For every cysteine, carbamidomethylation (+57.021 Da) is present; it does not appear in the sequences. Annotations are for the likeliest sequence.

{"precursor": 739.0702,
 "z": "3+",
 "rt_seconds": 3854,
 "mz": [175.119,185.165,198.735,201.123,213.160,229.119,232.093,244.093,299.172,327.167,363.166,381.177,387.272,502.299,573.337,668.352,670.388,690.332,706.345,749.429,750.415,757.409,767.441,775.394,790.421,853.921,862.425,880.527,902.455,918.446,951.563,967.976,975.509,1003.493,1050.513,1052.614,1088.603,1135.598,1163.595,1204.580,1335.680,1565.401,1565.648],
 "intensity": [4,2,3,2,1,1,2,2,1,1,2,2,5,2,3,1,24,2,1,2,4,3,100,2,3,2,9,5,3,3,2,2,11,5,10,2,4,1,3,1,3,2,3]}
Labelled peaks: 175.119 y1 +R, 387.272 y3 +IV, 502.299 y4 +D, 573.337 y5 +A, 670.388 y6 +P, 767.441 y7 +P, 880.527 y8 +L, 951.563 y9 +A, 1052.614 y10 +T, 232.093 b3 +SGS, 1050.513 b10, 1163.595 b11 +I, 1335.680 b13 +TA, 749.429 y7-H2O, 750.415 y7-NH3, 327.167 b4-H2O, 1135.598 a11, 185.165 IV-CO internal, 201.123 SI internal, 213.160 IV internal, 229.119 LD internal, 381.177 PPAD internal
Best hit: SGSISFLDKDITALPPADIVR
Est. probability: 0.99
Calculated mass: 2214.1896 Da | Precursor mass error: -0.4 ppm | Share of listed intensity explained: 74% | Bonds covered: 11 of 20 | Residues whose order the peaks leave open: S1-S3, I4-D10, I19-V20
Probably mixed in: GADFIISSIEVGDR, 2+, precursor 739.88. Ions: 244.093 b3, 775.394 y7, 862.425 y8, 975.509 y9, 1088.603 y10

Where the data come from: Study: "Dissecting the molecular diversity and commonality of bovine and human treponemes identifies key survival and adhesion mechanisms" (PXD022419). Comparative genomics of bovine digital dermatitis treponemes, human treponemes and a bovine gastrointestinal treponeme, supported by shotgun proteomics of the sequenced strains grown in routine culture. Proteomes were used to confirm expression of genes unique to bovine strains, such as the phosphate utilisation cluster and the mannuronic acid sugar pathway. The digest was prepared with trypsin. Acquired on Q Exactive.